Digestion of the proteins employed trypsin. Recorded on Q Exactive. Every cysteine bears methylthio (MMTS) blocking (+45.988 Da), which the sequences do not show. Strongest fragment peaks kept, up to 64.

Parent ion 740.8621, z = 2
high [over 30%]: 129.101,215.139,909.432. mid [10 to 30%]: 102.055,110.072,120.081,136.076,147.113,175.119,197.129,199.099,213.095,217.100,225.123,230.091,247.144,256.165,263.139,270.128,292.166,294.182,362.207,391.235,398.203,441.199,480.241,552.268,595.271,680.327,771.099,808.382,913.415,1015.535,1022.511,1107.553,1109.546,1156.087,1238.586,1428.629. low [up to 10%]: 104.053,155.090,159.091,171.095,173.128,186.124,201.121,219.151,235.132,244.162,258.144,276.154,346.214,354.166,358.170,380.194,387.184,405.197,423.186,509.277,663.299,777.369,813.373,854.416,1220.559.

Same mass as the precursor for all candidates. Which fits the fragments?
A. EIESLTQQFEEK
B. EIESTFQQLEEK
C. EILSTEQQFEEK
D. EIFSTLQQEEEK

A.

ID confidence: 99%
Annotation: 102.055 -> a1 | 120.081 -> Imm-F | 129.101 -> y1-H2O | 147.113 -> y1 | 215.139 -> a2 | 225.123 -> b2-H2O | 258.144 -> y2-H2O | 276.154 -> y2 | 354.166 -> b3-H2O | 358.170 -> internal-TQQ | 387.184 -> y3-H2O | 405.197 -> y3 | 441.199 -> b4-H2O | 552.268 -> y4 | 663.299 -> y5-NH3 | 680.327 -> y5 | 808.382 -> y6 | 909.432 -> y7 | 1022.511 -> y8 | 1109.546 -> y9 | 1220.559 -> y10-H2O | 1238.586 -> y10